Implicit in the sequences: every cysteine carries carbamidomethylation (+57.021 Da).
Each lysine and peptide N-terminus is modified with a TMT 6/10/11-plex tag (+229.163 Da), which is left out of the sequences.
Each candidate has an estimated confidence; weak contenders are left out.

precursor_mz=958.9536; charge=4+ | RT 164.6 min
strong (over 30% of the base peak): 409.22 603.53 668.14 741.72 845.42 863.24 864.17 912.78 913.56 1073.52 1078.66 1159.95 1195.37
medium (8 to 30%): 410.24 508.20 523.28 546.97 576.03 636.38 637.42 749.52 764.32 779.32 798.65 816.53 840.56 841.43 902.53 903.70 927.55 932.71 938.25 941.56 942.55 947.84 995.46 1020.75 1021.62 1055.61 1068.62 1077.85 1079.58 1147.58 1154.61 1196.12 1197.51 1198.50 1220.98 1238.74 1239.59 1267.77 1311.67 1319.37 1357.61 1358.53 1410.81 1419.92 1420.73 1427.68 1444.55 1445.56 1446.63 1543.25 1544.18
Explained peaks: 409.22 [y3 +PHR], 523.28 [y4 +N], 636.38 [y5 +L], 749.52 [y6 +L], 995.46 [y8 +MD], 1197.51 [y10 +SD], 1357.61 [y11 +C], 1444.55 [y12 +S], 816.53 [b3 +KND], 546.97 [b5++ +EF], 603.53 [b6++ +I], 668.14 [b7++ +E], 741.72 [b8++ +F], 863.24 [b10++ +NE], 912.78 [b11++ +V], 1020.75 [b13++ +SE], 1159.95 [b15++ +DY], 1195.37 [b16++ +A], 1238.74 [b17++ +S], 1419.92 [b20++ +CSD], 1427.68 [y12-NH3], 927.55 [b4-H2O], 1410.81 [b20-H2O++], 410.24 [y3 isotope]
Leading candidate: KNDEFIEFNEVSEDYASCSDMDLLNPHR [confident, 99%]
Formula: C159[13C]8H252N40[15N]2O57S2
Precursor mass error: +2.4 ppm
Intensity explained: 47%
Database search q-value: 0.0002
Protein's organism: Homo sapiens
Neutral mass: 3831.785 Da

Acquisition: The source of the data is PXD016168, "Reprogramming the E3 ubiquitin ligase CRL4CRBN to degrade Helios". Taxonomy: Homo sapiens. Recorded for this sample: run type: fraction series; strain: Jurkat; material: cells; health: T-cell acute lymphoblastic leukemia cell line; time: 4 hours; tmt channels: vehicle (DMSO) x3, ALV1 1 µM, ALV2 1 µM; fraction: 3. The proteins were cleaved with trypsin. Peptides were fragmented with CID and the spectra were recorded on Orbitrap Fusion Lumos. Expect fragment mass errors of up to 0.5 m/z.